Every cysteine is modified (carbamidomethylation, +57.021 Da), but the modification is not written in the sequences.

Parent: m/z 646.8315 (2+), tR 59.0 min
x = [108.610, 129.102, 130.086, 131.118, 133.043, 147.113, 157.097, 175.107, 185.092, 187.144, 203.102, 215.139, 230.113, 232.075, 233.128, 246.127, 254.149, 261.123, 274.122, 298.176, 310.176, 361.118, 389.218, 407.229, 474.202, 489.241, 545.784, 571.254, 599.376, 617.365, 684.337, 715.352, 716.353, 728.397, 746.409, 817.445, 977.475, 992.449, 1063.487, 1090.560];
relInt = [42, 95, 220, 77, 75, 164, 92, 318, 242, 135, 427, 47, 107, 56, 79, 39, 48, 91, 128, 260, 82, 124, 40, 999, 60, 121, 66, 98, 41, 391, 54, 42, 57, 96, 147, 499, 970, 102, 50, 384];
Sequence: TTICAEPIPYK
Assignment confidence: 99%
Modified residues: only the fixed ones
Monoisotopic mass: 1291.6482 Da
Error: +0.2 ppm
Explained intensity: 89%
Bonds covered: 8 of 10
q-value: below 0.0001
Protein match: Pyruvate kinase (pyk, A0A6N2QYU3)
Protein positions: 72-82
Taxon: Bacteroides intestinalis
Marked peaks: y1-18 = 129.102, y1-17 = 130.086, imm C(cam) = 133.043, y1 = 147.113, a2 = 175.107, b2-18 = 185.092, internal-TI-28 = 187.144, b2 = 203.102, internal-TI = 215.139, internal-CA = 232.075, internal-PY-28 = 233.128, internal-IC-28 = 246.127, internal-PY = 261.123, internal-IC = 274.122, b3-18 = 298.176, y2 = 310.176, internal-CAE = 361.118, y3-18 = 389.218, y3 = 407.229, internal-ICAE = 474.202, y8(2+) = 489.241, y9(2+) = 545.784, y5 = 617.365, y6-18 = 728.397, y6 = 746.409, y7 = 817.445, y8 = 977.475, y9 = 1090.560

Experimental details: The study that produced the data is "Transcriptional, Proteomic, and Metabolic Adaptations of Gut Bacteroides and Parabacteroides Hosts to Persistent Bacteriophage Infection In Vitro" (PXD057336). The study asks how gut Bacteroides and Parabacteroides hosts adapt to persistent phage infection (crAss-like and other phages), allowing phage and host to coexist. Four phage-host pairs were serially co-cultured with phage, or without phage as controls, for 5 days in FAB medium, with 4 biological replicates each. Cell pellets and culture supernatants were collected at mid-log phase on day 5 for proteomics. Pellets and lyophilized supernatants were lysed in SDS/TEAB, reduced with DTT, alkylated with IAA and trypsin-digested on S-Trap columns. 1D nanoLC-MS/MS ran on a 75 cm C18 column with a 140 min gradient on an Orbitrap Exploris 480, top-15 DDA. Digestion protease: trypsin. The spectra come from Orbitrap Exploris 480, and fragmentation was by HCD.